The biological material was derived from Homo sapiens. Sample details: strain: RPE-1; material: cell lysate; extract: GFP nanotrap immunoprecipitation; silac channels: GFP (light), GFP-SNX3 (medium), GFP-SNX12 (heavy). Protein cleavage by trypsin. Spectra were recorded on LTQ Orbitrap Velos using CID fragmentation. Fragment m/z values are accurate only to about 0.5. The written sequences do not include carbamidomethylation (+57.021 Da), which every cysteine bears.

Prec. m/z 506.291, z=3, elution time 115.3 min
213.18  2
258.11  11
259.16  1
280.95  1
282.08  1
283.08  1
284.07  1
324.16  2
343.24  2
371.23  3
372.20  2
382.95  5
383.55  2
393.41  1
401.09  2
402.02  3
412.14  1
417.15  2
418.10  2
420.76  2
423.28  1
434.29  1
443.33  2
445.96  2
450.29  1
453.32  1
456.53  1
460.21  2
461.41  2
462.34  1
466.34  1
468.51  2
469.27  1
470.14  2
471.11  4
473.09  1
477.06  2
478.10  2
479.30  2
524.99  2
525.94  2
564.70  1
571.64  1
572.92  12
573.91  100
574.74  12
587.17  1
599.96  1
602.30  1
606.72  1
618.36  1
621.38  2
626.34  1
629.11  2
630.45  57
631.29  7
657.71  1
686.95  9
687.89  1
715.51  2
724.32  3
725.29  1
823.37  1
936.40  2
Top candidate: SGILPILVHCLER[+10.0083] (firm, 99%)
Modifications: a heavy SILAC label on R13; Formula: C61[13C]6H115N15[15N]4O18S; Calculated mass: 1515.8471 Da; Matched intensity: 64%; Cleavages seen: 5 of 12; From protein: Importin subunit alpha-3 (KPNA4, O00629); Residues: 113-125; Neutral mass: 1515.851 Da; Order not shown by the fragments: P5-V8, H9-R13
Peaks accounted for: 258.11 -> b_3 | 343.24 -> a_4 | 371.23 -> b_4 | 382.95 -> y_9^3+ | 420.76 -> y_10^3+ | 573.91 -> y_9^2+ | 630.45 -> y_10^2+ | 686.95 -> y_11^2+ | 715.51 -> y_12^2+ | 724.32 -> y_5 | 725.29 -> y_5 isotope